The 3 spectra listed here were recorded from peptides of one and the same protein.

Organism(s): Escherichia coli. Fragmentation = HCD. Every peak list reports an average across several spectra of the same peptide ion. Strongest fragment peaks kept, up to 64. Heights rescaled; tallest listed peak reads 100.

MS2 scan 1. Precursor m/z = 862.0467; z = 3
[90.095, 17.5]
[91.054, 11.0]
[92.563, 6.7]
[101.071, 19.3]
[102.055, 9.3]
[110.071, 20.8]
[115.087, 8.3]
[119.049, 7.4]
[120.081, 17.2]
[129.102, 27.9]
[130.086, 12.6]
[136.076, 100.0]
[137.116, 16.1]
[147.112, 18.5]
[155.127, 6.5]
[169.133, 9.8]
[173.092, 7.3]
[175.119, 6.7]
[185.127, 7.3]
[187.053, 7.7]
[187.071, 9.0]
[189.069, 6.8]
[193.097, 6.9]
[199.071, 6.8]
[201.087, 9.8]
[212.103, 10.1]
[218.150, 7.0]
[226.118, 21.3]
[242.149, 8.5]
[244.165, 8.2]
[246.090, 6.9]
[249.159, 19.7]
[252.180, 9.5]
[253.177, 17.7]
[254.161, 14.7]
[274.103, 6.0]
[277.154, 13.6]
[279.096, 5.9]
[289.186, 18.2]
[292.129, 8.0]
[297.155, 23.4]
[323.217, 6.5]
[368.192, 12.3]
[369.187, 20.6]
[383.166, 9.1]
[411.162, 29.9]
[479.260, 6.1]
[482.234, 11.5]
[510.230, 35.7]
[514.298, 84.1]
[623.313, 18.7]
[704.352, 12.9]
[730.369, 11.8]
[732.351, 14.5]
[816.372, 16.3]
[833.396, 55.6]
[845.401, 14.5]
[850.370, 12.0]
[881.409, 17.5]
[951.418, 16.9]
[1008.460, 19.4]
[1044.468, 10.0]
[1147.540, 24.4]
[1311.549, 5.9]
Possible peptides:
- DTGHVINSGYQTCAEYDTDPQAAK [99%]
Ion assignments: y1 at 147.112, y2 at 218.150, y3 at 289.186, y5 at 514.298, y7 at 730.369, y8 at 845.401, y9 at 1008.460, y12 at 1311.549, b3 at 274.103, b4 at 411.162, b5 at 510.230, b6 at 623.313, b9 at 881.409, b10 at 1044.468, y1-H2O at 129.102, y1-NH3 at 130.086, b2-H2O at 199.071, a4 at 383.166, a5 at 482.234, int(AE-CO) at 173.092, int(AE) at 201.087, int(PQ) at 226.118, int(YD) at 279.096, int(YQ) at 292.129, int(PQA) at 297.155, int(PQAA) at 368.192, imm(Q) at 101.071, imm(E) at 102.055, imm(H) at 110.071, imm(Y) at 136.076

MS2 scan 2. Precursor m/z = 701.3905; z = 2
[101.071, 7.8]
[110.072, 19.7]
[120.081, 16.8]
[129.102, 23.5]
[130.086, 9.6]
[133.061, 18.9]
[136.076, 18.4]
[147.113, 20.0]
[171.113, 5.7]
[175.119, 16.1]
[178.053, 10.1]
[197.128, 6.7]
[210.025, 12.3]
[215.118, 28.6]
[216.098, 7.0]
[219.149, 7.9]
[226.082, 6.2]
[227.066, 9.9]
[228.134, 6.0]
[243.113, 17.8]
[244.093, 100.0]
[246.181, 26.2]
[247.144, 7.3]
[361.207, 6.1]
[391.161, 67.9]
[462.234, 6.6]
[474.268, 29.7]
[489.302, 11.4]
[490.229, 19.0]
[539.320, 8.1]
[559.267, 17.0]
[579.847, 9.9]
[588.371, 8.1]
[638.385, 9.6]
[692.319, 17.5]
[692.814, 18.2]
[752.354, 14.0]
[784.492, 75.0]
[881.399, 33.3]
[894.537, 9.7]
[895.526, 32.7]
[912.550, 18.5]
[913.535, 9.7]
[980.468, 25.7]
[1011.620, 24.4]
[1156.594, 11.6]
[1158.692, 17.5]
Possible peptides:
- DQFVQPVVKDVK [99%]
Ion assignments: y1 at 147.113, y2 at 246.181, y3 at 361.207, y4 at 489.302, y5 at 588.371, y7 at 784.492, y8 at 912.550, y9 at 1011.620, y10 at 1158.692, y10^2 at 579.847, b2 at 244.093, b3 at 391.161, b4 at 490.229, b10 at 1156.594, y1-H2O at 129.102, y1-NH3 at 130.086, y8-H2O at 894.537, y8-NH3 at 895.526, b2-H2O at 226.082, b2-NH3 at 227.066, a2 at 216.098, a4 at 462.234, int(PV) at 197.128, int(FV-CO) at 219.149, int(VQ) at 228.134, int(FV) at 247.144, int(PVVKD) at 539.320, int(PVVKDV) at 638.385, imm(Q) at 101.071, imm(F) at 120.081

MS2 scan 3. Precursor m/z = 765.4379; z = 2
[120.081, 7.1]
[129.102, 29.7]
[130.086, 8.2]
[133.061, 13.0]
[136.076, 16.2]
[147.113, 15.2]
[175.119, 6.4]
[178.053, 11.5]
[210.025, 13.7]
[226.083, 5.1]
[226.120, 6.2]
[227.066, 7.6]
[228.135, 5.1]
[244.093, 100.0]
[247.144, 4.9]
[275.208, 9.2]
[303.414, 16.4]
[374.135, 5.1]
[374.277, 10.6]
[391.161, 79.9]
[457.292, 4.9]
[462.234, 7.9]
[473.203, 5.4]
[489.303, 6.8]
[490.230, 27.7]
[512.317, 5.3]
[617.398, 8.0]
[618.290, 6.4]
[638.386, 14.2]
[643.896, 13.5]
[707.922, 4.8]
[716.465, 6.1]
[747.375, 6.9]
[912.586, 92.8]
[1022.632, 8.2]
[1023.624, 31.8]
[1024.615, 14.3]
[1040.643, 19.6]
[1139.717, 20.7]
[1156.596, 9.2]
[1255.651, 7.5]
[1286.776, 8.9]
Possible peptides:
- DQFVQPVVKDVKK [99%]
Ion assignments: y1 at 147.113, y2 at 275.208, y3 at 374.277, y4 at 489.303, y5 at 617.398, y6 at 716.465, y8 at 912.586, y9 at 1040.643, y10 at 1139.717, y11 at 1286.776, y11^2 at 643.896, y12^2 at 707.922, b2 at 244.093, b3 at 391.161, b4 at 490.230, b5 at 618.290, b10 at 1156.596, y1-H2O at 129.102, y1-NH3 at 130.086, y9-H2O at 1022.632, y9-NH3 at 1023.624, y9-NH3^2 at 512.317, b2-H2O at 226.083, b2-NH3 at 227.066, b3-NH3 at 374.135, b4-NH3 at 473.203, a4 at 462.234, int(QP) at 226.120, int(VQ) at 228.135, int(FV) at 247.144, int(PVVKDV) at 638.386, imm(F) at 120.081, y9-NH3 isotope at 1024.615

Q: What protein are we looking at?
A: Osmotically-inducible putative lipoprotein OsmE (osmE, P0ADB1).

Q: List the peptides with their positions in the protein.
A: DQFVQPVVKDVK (29-40), DQFVQPVVKDVKK (29-41), DTGHVINSGYQTCAEYDTDPQAAK (89-112).

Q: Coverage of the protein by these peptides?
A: Residues covered: 37; residues in the protein: 112; coverage: 33%.